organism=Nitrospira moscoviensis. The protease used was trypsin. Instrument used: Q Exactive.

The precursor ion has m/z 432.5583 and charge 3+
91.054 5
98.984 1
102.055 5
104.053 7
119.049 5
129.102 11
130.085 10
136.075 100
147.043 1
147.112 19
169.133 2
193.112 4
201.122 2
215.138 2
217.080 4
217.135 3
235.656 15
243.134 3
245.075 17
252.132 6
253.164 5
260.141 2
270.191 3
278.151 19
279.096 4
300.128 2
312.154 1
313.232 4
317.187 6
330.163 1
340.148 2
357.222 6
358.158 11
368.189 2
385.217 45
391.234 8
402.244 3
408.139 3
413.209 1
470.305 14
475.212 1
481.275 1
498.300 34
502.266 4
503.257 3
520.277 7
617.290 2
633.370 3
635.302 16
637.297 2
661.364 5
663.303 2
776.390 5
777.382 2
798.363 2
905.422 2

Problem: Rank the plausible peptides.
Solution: {"IRDIYDELMK": 0.99}

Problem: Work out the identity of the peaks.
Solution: imm Y 136.075 | b3 385.217 | b4 498.300 | y1 147.112 | y2 278.151 | internal-DE 245.075 | y5 635.302 | a4 470.305 | y1-H2O 129.102 | internal-DEL 358.158 | y1-NH3 130.085 | y3 391.234 | y4 520.277 | imm M 104.053 | a3 357.222 | y4-NH3 2+ 252.132 | b6 776.390 | b2-NH3 253.164 | b5 661.364 | imm E 102.055 | y4-H2O 502.266 | internal-YD 279.096 | internal-DE-CO 217.080 | b3 2+ 193.112 | b2 270.191 | a5 633.370 | internal-YDE 408.139 | internal-EL 243.134 | b3-NH3 368.189 | y6 798.363 | y2-H2O 260.141 | internal-EL-CO 215.138 | b7 905.422 | y5-H2O 617.290 | internal-DEL-H2O 340.148 | b4-NH3 481.275

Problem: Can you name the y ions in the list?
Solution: y1, y2, y3, y4, y5 and y6.

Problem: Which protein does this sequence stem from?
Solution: Proteasome subunit beta (prcB, A0A0K2GG69), residues 259 to 268.